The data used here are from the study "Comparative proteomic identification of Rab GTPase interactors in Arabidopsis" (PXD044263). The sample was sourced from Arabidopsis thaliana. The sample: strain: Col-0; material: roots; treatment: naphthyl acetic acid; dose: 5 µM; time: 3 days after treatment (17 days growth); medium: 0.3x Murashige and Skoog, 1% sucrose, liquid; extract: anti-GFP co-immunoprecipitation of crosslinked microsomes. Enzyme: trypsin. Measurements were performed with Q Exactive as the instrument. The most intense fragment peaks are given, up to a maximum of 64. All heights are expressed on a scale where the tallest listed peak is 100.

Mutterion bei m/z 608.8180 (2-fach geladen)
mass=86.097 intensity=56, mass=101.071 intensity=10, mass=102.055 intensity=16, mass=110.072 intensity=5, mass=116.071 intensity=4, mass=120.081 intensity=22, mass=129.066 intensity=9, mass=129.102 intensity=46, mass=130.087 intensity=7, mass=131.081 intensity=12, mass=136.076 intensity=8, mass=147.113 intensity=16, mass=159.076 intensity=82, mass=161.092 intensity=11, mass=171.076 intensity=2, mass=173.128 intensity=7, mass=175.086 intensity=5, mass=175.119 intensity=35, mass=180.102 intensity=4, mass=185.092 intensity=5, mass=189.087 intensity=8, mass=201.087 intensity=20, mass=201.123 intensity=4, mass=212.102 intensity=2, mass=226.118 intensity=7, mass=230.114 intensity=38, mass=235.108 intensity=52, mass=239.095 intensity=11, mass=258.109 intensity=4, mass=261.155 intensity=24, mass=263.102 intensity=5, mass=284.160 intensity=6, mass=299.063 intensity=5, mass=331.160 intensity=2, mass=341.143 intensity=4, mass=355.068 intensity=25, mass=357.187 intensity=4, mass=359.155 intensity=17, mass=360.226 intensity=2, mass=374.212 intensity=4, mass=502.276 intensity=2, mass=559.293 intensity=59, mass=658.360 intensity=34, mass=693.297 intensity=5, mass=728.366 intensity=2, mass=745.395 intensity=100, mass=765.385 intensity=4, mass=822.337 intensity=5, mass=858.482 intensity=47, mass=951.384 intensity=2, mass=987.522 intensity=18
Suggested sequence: TGAELSVGQAQR - 99%
Elemental formula: C49H85N17O19
Bonds covered: 9 of 11
Source protein: ABC transporter I family member 17 (ABCI17, Q9C9W0)
Species: Arabidopsis thaliana
Residues the ladder does not order: T1-G2, A10-Q11
Annotated peaks:
86.10,Imm-L/I
101.07,Imm-Q
102.06,Imm-E
129.07,internal GA
131.08,a2
159.08,b2
173.13,internal LS-CO
175.12,y1
201.09,internal AE
201.12,internal LS
212.10,b3-H2O
230.11,b3
258.11,internal GAE
331.16,a4
341.14,b4-H2O
357.19,y3-NH3
359.16,b4
374.21,y3
502.28,y4
559.29,y5
658.36,y6
728.37,y7-NH3
745.40,y7
858.48,y8
987.52,y9